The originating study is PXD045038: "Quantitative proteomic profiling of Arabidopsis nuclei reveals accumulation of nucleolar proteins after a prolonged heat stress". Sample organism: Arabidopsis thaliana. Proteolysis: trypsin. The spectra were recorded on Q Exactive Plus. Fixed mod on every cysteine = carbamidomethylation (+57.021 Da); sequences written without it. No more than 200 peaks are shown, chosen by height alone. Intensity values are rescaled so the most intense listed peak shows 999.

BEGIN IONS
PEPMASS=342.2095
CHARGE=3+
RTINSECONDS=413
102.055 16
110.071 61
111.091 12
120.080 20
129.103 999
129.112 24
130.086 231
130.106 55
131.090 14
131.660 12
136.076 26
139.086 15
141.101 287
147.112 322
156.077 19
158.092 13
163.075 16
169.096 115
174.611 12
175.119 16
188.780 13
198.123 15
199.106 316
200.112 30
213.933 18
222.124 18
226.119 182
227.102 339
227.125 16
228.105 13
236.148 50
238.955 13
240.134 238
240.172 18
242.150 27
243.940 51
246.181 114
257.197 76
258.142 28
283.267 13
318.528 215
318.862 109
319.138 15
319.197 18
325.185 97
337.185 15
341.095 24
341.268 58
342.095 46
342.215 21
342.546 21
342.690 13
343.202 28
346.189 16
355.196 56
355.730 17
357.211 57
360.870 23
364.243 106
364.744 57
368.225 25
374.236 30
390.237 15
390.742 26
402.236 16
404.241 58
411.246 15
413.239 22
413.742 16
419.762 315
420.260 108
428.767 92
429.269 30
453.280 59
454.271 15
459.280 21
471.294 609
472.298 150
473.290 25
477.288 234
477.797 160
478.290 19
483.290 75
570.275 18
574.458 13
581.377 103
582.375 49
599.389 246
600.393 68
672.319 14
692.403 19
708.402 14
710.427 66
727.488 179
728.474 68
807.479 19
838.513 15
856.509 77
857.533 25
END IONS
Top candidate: APEKKPQVK
Posterior probability: 0.99
Mods: none; Theoretical neutral mass: 1023.6077 Da; Mass error: -1.0 ppm; Intensity explained: 81%; Bonds covered: 8 of 8; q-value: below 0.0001; Stretches of unproven order: none
Ion assignments:
102.055  Imm-E
129.103  y1-H2O
130.086  y1-NH3
130.106  y1-H2O isotope
131.090  y1-NH3 isotope
141.101  a2
147.112  y1
169.096  b2
198.123  internal-PQ-CO
199.106  internal-PE-CO
200.112  internal-PE-CO isotope
226.119  internal-PQ
227.102  internal-PE
228.105  internal-PE isotope
236.148  y4++
240.134  internal-EK-H2O
246.181  y2
257.197  internal-KK
258.142  internal-EK
318.528  y8+++
318.862  y8+++ isotope
319.197  y8+++ 2nd isotope
325.185  internal-PQV
337.185  internal-PEK-H2O
355.196  internal-PEK
355.730  y6-NH3++
357.211  y3-NH3
364.243  y6++
364.744  y6++ isotope
374.236  y3
419.762  y7-H2O++
420.260  y7-H2O++ isotope
428.767  y7++
429.269  y7++ isotope
453.280  y4-H2O
454.271  y4-NH3
471.294  y4
472.298  y4 isotope
477.288  y8++
483.290  internal-PEKK
599.389  y5
600.393  y5 isotope
708.402  internal-PEKKPQ
727.488  y6
838.513  y7-H2O
856.509  y7